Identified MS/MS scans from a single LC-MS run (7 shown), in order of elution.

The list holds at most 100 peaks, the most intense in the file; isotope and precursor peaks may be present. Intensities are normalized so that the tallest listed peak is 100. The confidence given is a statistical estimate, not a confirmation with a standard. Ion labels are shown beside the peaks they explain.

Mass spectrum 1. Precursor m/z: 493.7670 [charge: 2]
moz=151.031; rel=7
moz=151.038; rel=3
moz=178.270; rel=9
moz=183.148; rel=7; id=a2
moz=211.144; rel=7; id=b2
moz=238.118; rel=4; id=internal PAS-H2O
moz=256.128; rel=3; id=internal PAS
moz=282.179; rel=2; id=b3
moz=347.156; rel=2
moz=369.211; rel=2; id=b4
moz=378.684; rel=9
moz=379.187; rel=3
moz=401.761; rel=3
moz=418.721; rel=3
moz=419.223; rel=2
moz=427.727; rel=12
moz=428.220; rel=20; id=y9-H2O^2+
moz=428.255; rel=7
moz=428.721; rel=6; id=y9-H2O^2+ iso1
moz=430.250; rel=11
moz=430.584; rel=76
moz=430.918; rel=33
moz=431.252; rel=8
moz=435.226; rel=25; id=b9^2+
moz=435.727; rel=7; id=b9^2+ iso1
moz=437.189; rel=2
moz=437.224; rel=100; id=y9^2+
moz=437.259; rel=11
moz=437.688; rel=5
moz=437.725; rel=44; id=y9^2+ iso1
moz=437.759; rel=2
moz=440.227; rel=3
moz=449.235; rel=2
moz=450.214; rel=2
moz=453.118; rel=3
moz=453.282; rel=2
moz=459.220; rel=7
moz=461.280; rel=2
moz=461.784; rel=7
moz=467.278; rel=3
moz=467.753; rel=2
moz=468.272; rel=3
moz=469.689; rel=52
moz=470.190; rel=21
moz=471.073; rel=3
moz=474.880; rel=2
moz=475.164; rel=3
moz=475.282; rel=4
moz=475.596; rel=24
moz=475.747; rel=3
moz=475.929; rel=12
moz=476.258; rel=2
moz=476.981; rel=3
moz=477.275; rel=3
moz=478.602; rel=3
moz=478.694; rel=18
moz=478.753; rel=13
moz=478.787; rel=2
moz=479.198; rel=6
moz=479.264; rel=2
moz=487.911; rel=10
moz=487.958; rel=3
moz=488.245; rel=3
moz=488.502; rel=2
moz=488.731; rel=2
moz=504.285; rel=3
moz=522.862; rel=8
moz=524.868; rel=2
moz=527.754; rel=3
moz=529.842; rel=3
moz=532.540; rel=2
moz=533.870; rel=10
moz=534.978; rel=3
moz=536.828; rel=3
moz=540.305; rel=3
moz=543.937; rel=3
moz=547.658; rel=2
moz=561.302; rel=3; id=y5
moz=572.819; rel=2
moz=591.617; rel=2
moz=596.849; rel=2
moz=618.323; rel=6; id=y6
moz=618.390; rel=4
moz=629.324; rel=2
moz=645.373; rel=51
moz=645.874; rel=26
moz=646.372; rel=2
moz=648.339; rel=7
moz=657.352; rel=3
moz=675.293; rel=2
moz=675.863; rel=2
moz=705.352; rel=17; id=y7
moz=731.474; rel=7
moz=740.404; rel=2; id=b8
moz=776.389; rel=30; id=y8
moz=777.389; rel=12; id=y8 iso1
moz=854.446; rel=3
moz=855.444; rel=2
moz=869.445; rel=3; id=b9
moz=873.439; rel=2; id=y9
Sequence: LPASGRSAEV (99%)

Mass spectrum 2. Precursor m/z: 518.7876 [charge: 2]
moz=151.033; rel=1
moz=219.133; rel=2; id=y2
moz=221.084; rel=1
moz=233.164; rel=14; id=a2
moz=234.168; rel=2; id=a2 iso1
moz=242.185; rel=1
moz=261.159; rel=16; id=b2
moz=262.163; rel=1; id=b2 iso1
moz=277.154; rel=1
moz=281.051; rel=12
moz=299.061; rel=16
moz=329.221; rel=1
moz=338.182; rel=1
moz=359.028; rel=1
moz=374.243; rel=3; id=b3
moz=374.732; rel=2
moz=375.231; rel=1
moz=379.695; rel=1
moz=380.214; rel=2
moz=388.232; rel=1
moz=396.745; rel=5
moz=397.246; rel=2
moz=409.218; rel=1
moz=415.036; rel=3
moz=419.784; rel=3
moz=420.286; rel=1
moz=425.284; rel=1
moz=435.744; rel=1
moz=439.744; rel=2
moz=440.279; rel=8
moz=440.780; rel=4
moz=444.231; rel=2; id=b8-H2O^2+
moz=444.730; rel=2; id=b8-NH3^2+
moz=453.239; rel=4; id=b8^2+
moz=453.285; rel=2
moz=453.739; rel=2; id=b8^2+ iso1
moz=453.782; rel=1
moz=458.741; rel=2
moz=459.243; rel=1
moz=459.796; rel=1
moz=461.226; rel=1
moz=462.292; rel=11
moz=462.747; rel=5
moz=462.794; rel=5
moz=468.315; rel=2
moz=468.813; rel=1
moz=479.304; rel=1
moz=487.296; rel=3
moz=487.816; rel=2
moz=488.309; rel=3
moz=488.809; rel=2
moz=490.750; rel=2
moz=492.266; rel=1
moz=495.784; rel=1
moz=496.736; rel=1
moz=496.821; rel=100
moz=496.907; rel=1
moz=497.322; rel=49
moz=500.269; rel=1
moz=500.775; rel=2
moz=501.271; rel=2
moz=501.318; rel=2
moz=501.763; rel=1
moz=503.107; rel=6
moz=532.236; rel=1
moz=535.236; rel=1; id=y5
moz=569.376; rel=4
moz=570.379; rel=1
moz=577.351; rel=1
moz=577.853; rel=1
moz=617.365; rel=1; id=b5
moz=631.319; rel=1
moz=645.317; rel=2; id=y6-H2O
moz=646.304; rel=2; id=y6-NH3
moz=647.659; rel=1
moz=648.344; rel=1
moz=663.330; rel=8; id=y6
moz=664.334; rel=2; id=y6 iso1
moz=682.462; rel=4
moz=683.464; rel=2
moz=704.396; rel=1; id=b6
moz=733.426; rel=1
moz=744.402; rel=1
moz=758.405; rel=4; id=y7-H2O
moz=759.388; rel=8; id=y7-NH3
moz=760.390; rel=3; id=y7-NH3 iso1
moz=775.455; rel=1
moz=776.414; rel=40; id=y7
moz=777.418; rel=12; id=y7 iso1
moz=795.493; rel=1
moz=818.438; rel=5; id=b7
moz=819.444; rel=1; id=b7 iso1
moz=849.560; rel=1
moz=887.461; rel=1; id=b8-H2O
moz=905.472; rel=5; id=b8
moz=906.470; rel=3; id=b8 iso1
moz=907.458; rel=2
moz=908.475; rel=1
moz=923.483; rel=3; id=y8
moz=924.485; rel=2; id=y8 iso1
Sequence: IFIKDSNSL (99%)

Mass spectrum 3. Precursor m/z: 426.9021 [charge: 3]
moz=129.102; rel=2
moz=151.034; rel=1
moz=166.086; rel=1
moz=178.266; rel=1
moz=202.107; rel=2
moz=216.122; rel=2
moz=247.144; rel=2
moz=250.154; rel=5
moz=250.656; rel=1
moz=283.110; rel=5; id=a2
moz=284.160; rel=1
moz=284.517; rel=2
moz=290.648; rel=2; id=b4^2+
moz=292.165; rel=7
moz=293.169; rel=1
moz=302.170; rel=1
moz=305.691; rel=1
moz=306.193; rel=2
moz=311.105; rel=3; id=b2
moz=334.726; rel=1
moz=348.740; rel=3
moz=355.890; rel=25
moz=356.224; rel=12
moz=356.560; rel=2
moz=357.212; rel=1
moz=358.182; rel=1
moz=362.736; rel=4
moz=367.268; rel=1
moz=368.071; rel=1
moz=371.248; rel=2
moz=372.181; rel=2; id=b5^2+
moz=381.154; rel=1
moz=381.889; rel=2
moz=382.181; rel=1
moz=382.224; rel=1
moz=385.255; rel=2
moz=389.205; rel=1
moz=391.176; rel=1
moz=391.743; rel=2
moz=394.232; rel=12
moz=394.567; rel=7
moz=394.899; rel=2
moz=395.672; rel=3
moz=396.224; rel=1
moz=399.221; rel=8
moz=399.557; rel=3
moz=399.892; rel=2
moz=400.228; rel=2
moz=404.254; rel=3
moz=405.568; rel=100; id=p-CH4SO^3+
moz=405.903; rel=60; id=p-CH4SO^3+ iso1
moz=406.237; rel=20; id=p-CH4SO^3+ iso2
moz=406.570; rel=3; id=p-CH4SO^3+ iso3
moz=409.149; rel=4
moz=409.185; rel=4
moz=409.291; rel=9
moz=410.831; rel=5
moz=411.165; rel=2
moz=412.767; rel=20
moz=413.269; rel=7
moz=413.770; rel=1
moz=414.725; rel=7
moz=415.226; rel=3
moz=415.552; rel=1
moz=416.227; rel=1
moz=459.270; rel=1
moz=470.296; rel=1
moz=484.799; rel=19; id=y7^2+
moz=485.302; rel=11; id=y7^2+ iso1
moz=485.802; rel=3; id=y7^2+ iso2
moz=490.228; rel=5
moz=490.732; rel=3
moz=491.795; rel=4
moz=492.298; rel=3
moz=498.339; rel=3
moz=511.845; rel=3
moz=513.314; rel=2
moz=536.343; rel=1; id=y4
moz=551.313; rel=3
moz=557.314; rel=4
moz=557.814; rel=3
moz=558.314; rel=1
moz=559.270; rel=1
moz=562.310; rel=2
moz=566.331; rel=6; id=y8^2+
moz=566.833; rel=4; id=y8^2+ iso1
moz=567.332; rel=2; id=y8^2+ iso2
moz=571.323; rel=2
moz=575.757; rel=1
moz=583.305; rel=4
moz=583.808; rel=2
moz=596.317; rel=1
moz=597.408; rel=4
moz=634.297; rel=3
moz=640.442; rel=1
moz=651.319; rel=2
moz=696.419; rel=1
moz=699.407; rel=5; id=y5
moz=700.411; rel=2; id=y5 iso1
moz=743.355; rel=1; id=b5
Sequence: M(+15.99)YIRYLYKL (90%)

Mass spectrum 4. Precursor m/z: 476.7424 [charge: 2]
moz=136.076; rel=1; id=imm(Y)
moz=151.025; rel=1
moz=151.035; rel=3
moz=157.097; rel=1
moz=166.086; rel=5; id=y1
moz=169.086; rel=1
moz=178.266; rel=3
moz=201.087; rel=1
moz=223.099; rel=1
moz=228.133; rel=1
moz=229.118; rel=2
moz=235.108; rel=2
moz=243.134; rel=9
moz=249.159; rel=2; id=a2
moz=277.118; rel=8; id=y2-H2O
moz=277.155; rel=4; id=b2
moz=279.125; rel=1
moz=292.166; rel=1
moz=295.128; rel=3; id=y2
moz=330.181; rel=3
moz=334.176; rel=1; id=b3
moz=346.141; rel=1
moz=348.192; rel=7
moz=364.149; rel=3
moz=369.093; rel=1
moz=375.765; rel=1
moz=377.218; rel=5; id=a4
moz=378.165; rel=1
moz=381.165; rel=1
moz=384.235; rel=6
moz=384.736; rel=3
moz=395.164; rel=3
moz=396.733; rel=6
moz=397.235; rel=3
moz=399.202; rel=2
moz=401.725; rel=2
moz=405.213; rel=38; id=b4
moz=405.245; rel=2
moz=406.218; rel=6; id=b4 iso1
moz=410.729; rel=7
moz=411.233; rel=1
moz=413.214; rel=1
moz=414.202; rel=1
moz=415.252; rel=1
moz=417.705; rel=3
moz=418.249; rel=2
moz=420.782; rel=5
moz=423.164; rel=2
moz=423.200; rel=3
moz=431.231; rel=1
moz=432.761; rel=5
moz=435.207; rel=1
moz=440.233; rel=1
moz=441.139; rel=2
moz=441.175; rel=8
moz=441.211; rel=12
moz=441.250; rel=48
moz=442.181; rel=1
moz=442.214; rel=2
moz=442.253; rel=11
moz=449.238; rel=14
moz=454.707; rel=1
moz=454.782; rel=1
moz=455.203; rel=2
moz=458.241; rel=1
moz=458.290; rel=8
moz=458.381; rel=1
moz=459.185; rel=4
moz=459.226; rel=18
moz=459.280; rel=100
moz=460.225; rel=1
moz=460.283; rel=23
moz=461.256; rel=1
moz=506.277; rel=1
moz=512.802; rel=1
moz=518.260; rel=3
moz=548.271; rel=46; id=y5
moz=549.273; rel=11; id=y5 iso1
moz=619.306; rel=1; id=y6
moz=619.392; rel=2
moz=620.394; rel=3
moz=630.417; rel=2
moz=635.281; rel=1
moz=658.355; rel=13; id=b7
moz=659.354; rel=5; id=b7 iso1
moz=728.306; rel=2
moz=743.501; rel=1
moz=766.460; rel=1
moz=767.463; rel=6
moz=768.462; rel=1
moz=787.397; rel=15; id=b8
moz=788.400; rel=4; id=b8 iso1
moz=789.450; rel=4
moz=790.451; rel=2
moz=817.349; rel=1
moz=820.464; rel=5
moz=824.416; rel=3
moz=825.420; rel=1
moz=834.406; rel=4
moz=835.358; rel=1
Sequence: LYGAPGVEF (85%); else IYGAPGVEF (15%)
Leucine and isoleucine cannot be told apart here.

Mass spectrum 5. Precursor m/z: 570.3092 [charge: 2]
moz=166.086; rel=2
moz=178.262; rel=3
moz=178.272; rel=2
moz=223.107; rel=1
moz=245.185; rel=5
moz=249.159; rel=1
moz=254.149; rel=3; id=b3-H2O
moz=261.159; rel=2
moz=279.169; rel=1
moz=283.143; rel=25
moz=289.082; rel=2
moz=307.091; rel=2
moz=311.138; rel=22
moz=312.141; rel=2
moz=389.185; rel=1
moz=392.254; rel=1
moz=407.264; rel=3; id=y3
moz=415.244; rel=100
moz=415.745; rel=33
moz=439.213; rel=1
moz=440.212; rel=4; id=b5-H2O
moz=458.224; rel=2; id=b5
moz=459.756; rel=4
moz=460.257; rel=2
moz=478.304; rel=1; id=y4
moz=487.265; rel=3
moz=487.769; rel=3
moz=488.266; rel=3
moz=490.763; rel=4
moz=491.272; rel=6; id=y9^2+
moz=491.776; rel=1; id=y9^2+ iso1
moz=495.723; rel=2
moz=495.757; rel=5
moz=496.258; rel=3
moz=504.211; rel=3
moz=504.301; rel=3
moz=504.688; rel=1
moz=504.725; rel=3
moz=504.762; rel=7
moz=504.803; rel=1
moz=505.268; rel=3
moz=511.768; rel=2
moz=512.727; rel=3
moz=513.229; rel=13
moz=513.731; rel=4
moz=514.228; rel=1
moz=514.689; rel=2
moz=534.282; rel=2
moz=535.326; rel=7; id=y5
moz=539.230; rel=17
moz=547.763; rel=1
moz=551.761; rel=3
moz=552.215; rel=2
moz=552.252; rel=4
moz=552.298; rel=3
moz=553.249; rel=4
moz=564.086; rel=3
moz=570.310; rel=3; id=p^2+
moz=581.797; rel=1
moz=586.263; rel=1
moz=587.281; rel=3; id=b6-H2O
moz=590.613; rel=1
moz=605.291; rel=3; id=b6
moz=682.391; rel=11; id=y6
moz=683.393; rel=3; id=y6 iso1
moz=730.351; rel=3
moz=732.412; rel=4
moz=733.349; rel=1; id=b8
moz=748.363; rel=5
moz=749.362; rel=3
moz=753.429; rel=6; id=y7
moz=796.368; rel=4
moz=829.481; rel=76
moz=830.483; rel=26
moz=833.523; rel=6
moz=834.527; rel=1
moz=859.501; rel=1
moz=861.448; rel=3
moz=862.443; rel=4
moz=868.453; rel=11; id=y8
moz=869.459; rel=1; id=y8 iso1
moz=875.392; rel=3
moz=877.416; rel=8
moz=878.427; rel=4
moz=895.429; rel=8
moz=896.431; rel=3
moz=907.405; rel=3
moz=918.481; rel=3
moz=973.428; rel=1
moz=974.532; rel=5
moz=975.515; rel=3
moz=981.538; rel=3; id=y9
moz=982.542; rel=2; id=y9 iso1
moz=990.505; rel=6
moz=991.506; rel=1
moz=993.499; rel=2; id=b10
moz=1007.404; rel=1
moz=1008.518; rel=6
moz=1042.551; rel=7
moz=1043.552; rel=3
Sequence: ASLDAFGAFLK (90%)

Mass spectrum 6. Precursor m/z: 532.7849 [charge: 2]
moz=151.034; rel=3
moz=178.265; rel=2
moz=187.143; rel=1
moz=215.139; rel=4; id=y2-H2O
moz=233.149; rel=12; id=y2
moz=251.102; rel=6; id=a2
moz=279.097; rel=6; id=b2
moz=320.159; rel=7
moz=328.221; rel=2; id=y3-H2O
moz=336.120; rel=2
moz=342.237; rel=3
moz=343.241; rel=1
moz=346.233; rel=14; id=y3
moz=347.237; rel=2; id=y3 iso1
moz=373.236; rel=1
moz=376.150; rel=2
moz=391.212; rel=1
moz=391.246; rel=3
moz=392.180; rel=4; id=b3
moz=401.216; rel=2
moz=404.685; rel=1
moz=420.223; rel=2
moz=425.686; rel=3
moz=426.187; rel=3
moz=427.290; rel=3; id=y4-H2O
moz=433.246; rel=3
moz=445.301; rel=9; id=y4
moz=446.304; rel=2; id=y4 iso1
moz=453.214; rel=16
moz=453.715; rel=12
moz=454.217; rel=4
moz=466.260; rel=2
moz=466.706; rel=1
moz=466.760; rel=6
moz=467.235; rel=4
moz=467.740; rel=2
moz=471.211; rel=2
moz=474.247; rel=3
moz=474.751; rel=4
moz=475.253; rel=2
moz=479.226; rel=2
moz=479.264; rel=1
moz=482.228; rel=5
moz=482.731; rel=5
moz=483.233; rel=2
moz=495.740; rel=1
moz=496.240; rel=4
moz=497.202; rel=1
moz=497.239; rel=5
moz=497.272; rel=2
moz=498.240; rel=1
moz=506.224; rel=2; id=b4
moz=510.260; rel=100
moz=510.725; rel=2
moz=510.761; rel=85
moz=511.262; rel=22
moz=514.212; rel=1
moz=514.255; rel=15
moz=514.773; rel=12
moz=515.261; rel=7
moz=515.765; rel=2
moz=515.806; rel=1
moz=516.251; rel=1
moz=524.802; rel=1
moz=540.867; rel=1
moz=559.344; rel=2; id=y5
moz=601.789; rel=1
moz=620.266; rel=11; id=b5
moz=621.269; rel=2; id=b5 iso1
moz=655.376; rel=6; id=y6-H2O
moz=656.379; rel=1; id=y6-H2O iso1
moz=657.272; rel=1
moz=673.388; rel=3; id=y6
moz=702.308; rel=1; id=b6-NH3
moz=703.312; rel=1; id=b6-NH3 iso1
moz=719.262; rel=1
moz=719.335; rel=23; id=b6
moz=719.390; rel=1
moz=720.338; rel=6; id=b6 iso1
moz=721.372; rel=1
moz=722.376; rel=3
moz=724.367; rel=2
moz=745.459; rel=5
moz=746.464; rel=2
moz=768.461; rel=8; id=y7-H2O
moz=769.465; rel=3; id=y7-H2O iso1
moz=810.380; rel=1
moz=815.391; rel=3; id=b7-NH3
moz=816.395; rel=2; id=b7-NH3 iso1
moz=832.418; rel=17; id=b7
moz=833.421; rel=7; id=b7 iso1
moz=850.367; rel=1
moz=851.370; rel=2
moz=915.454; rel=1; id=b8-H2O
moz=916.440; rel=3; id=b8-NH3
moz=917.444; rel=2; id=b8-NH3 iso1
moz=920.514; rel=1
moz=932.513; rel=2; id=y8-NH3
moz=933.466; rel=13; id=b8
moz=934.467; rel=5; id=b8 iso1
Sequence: DYLNNVLTL (99%)

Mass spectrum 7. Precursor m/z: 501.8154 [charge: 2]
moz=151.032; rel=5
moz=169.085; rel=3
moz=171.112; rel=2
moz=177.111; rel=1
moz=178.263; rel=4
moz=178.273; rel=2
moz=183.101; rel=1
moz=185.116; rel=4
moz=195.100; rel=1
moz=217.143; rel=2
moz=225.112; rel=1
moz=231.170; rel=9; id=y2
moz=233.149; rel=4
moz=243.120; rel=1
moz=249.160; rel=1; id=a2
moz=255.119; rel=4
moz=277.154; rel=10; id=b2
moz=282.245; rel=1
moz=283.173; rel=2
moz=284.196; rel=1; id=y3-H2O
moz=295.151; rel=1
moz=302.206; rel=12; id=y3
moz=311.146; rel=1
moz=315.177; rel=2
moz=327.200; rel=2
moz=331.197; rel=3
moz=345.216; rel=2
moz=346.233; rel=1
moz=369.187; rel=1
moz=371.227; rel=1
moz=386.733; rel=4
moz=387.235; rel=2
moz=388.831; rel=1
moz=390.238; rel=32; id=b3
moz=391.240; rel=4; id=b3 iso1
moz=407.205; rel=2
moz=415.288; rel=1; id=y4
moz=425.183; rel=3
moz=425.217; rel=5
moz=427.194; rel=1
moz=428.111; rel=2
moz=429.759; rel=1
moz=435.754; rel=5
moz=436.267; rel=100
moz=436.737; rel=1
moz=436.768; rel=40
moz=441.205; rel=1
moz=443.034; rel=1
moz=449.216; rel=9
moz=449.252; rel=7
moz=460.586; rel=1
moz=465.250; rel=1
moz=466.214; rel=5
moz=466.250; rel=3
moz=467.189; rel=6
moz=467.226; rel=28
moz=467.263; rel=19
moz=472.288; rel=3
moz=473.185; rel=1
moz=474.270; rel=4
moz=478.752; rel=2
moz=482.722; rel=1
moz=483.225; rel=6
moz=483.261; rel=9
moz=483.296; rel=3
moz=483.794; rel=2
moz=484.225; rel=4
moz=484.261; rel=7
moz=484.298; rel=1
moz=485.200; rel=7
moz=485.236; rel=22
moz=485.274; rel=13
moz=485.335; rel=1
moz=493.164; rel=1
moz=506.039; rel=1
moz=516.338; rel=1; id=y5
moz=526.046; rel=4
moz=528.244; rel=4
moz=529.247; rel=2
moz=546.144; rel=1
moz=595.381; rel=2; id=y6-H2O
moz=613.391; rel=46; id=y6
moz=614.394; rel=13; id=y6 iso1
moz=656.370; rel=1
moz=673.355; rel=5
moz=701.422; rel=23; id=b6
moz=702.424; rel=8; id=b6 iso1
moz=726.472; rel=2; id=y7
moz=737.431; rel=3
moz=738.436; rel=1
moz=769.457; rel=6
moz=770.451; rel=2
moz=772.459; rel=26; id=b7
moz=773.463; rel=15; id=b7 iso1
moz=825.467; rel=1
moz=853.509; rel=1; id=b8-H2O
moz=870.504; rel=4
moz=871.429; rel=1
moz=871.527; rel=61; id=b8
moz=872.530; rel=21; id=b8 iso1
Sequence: IYIPTLAVL (99%)

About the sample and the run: Sample species: Homo sapiens. Conditions of this sample: extract: HLA ligand immunoaffinity purification; method: Orbitrap Fusion Lumos DDA. Undigested sample; no protease applied. Fragment ions were generated by CID.